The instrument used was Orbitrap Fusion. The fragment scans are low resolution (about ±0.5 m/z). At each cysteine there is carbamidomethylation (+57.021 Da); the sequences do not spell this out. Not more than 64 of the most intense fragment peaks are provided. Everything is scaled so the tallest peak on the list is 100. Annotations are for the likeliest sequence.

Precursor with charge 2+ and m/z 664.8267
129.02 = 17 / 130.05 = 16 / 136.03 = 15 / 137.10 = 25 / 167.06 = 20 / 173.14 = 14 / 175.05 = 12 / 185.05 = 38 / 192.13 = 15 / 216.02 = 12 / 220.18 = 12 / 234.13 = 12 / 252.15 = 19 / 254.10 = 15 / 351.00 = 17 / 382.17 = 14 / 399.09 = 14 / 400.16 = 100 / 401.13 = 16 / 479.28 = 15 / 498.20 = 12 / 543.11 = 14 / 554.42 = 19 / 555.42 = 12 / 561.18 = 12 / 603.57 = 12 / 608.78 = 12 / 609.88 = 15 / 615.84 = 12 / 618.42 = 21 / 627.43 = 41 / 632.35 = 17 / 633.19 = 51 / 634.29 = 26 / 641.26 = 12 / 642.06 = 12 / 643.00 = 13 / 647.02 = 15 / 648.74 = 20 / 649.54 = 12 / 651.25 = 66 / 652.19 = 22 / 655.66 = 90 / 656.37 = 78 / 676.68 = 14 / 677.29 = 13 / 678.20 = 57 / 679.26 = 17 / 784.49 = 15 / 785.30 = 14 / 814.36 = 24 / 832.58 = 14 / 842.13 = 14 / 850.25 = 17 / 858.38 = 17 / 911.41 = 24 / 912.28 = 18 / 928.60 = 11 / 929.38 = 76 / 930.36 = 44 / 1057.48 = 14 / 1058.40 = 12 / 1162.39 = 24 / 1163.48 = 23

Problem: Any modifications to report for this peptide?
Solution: Yes; a heavy SILAC label on R1 and a heavy SILAC label on R11.

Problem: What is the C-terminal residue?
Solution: Arginine [R].

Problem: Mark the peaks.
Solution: {"185.05": "y1", "400.16": "y3", "678.20": "y5", "850.25": "y7", "1162.39": "y10", "479.28": "b4", "651.25": "b6", "814.36": "b7", "929.38": "b8", "1057.48": "b9", "167.06": "y1-H2O", "254.10": "y2-H2O", "382.17": "y3-H2O", "633.19": "b6-H2O", "911.41": "b8-H2O", "655.66": "precursor-H2O++", "136.03": "imm Y", "401.13": "y3 iso1", "652.19": "b6 iso1", "679.26": "y5 iso1", "912.28": "b8-H2O iso1", "930.36": "b8 iso1"}

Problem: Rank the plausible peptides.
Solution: R[+10.0083]ALQGDYDQSR[+10.0083] (0.99)

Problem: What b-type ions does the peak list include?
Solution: b4, b6, b7, b8 and b9.